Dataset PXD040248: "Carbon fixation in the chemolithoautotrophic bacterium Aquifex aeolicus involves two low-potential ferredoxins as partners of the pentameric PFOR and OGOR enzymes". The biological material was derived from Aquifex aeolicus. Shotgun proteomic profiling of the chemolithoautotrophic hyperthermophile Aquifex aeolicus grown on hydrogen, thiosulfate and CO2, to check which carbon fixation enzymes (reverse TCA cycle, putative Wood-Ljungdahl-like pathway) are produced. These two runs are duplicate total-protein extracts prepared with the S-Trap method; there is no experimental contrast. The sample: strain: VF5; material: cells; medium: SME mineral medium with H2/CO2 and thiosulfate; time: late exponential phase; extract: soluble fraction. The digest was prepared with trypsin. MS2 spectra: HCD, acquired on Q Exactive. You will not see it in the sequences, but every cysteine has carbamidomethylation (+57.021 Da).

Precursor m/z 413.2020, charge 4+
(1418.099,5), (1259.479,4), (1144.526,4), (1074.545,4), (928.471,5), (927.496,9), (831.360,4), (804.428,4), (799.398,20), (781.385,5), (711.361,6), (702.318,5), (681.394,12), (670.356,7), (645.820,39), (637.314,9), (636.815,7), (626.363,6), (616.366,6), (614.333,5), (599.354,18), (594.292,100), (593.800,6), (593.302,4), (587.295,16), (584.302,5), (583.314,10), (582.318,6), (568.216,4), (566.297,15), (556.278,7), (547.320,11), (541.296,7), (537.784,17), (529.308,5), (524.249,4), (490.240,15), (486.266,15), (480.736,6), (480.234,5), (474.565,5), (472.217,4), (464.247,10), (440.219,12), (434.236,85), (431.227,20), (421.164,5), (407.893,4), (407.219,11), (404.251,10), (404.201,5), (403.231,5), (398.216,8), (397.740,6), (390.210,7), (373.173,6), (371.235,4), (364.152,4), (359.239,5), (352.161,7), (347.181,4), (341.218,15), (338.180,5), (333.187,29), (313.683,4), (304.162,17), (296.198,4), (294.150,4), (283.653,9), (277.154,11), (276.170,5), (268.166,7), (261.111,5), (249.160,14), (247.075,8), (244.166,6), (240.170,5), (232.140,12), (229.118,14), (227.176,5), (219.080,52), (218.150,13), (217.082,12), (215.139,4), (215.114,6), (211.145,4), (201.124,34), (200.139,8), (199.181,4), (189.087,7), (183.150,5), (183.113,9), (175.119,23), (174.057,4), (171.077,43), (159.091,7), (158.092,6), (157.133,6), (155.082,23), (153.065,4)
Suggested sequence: LDMSEFKEEHSVAK
How sure: secure
Formula: C71H112N18O25S | Precursor error: +1.3 ppm | Intensity explained: 20% | Cleavages seen: 8 of 13 | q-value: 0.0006 | Organism: Aquifex aeolicus
Fragment matches:
200.14,y2-H2O
201.12,a2
218.15,y2
229.12,b2
404.25,y4
464.25,y8^2
474.57,y12^3
537.78,y9^2
593.30,y10-H2O^2
593.80,y10-NH3^2
636.82,y11-H2O^2
637.31,y11-NH3^2
645.82,y11^2
670.36,y6
781.39,y7-H2O
799.40,y7
927.50,y8
1074.55,y9
Further peaks fit a co-eluting peptide: YLKEDPWER/3 at m/z 412.54, with y1 175.12, b2 277.15, y2 304.16, y3 490.24, y4 587.30, y5 702.32, y6 831.36